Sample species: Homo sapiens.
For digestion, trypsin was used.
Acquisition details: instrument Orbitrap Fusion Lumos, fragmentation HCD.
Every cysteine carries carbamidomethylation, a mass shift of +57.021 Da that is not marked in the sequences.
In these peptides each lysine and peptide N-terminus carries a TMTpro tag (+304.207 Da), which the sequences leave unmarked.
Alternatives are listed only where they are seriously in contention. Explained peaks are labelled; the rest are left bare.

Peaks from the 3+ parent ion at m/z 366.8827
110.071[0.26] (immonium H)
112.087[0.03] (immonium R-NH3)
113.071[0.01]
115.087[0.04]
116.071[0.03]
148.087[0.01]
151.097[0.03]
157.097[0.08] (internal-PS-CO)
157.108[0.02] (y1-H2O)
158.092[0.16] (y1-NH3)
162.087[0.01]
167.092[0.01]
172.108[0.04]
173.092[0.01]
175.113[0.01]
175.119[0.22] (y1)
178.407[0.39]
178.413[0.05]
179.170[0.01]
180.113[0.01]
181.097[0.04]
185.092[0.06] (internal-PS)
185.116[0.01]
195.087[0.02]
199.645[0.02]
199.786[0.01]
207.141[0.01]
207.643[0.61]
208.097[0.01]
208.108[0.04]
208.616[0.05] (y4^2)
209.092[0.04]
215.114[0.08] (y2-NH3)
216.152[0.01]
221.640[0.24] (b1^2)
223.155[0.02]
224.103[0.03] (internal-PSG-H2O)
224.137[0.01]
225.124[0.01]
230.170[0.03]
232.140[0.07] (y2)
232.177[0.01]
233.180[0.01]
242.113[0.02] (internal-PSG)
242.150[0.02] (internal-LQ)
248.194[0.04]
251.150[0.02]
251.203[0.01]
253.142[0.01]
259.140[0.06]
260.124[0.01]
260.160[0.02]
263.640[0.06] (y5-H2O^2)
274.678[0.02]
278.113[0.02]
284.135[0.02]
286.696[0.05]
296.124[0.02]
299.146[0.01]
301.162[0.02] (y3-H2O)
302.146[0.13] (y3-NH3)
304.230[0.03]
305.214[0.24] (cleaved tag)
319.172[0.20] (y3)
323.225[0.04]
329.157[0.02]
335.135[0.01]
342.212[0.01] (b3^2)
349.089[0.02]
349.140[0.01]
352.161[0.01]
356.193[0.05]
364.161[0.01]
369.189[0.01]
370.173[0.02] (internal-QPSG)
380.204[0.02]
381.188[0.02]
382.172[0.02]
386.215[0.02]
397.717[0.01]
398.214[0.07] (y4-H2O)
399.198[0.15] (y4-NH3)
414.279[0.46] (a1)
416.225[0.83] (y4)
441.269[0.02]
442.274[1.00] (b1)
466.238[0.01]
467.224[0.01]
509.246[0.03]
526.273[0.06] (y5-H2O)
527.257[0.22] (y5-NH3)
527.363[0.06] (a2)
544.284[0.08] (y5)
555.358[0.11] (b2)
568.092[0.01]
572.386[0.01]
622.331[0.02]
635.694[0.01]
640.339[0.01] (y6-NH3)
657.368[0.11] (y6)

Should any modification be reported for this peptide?
No, there is none to report.

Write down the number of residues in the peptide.
7 residues long.

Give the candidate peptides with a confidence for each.
HLQPSGR
Assignment confidence: 99%

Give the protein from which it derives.
ALK tyrosine kinase receptor (ALK, Q9UM73), residues 354 to 360; it is shared, with other genes numbering 2.